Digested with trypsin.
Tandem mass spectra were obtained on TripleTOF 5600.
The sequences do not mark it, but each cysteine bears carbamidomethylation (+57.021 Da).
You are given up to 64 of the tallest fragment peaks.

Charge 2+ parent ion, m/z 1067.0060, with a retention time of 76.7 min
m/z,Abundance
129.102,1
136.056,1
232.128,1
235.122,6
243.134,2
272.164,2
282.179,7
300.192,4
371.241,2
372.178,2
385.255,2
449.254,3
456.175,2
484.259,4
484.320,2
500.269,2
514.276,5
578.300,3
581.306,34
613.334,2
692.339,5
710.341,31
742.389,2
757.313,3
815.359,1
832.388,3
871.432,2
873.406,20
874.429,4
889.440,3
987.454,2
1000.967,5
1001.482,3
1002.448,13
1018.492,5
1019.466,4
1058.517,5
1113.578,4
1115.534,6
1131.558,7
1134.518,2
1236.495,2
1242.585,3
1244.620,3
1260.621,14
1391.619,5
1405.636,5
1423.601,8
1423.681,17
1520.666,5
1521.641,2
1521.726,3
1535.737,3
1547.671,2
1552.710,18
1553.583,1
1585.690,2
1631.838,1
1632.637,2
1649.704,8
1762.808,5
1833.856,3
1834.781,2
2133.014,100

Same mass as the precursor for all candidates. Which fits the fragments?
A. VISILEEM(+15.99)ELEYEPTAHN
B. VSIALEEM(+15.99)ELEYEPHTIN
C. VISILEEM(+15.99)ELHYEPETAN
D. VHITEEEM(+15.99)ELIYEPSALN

VSIALEEM(+15.99)ELEYEPHTIN, choice B. Matched b and y ions stand at 3 for A, 21 for B, 3 for C and 1 for D.

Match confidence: secure, 99%
Fragment annotation: 235.12 int PH, 243.13 int LE, 282.18 b_3-H2O+, 300.19 b_3+, 372.18 int LEE, 449.25 int PHTI, 484.26 y_4+, 484.32 b_5+, 581.31 y_5+, 692.34 y_6-H2O+, 710.34 y_6+, 742.39 b_7+, 871.43 b_8-H2O+, 873.41 y_7+, 889.44 b_8+, 1000.97 b_17++, 1002.45 y_8+, 1018.49 b_9+, 1115.53 y_9+, 1131.56 b_10+, 1242.59 b_11-H2O+, 1260.62 b_11+, 1391.62 y_11+, 1405.64 b_12-H2O+, 1423.68 b_12+, 1520.67 y_12+, 1552.71 b_13+, 1649.70 y_13+, 1762.81 y_14+, 1833.86 y_15+, 2133.01 precursor+